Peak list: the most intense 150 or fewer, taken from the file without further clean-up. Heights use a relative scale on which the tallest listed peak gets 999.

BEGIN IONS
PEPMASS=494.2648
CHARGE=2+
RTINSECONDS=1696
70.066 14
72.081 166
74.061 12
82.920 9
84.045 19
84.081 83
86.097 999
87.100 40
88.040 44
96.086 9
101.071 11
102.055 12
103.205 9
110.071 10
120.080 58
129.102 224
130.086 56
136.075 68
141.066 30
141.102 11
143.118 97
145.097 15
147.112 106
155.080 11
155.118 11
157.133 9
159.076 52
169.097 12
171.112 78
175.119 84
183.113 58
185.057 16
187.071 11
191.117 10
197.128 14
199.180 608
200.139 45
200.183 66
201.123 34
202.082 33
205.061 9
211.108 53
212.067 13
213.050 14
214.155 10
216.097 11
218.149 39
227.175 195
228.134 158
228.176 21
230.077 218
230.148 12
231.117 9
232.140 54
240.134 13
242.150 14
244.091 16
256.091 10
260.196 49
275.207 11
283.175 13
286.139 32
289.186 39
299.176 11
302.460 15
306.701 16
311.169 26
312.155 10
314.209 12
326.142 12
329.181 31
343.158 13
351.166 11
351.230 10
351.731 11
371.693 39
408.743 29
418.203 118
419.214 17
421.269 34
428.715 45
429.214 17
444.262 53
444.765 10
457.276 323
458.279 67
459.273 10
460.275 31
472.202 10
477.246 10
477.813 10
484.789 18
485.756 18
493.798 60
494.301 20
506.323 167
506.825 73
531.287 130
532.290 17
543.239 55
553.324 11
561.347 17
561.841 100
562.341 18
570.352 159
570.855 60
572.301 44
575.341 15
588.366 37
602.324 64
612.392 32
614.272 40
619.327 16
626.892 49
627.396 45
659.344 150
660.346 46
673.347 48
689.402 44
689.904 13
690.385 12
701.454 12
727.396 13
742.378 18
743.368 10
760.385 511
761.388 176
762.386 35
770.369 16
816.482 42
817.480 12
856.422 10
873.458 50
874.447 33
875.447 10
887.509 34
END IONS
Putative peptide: LNTGALGEGR
Match confidence: confident, 99%
Mods: none
Molecular formula: C40H70N14O15
Matched intensity: 38%
Cleavages seen: 7 of 9
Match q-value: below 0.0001
Taxon: Nasonia vitripennis
Precursor neutral mass: 986.515 Da
Order taken from the database: L1-N2, G7-E8
Identified fragments: 175.119 [y1] | 232.140 [y2] | 418.203 [y4] | 531.287 [y5] | 602.324 [y6] | 659.344 [y7] | 760.385 [y8] | 228.134 [b2] | 329.181 [b3] | 742.378 [y8-H2O] | 743.368 [y8-NH3] | 371.693 [y8-H2O(2+)] | 856.422 [y9-H2O] | 428.715 [y9-H2O(2+)] | 211.108 [b2-NH3] | 311.169 [b3-H2O] | 312.155 [b3-NH3] | 200.139 [a2] | 242.150 [int. GAL] | 244.091 [int. GEG] | 74.061 [imm T] | 84.045 [imm E-H2O] | 86.097 [imm L/I] | 102.055 [imm E] | 87.100 [imm L/I 13C] | 429.214 [y9-H2O(2+) 13C] | 532.290 [y5 13C] | 660.346 [y7 13C] | 761.388 [y8 13C] | 762.386 [y8 13C2]
Likely co-fragmented peptide: LLSTDPAAAK/2 at m/z 493.78, with 147.112 [y1] | 218.149 [y2] | 227.175 [b2] | 289.186 [y3] | 314.209 [b3] | 457.276 [y5] | 572.301 [y6] | 673.347 [y7]

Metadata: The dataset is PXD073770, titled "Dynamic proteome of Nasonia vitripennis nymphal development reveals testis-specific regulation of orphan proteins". Material from Nasonia vitripennis was analysed. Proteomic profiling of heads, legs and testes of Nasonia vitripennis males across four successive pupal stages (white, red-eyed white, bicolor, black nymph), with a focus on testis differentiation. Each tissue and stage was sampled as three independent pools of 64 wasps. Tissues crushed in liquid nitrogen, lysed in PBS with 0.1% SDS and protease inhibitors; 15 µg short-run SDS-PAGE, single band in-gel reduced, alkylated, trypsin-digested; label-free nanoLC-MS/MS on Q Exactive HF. Protease for the digest: trypsin. Acquisition instrument: Q Exactive HF.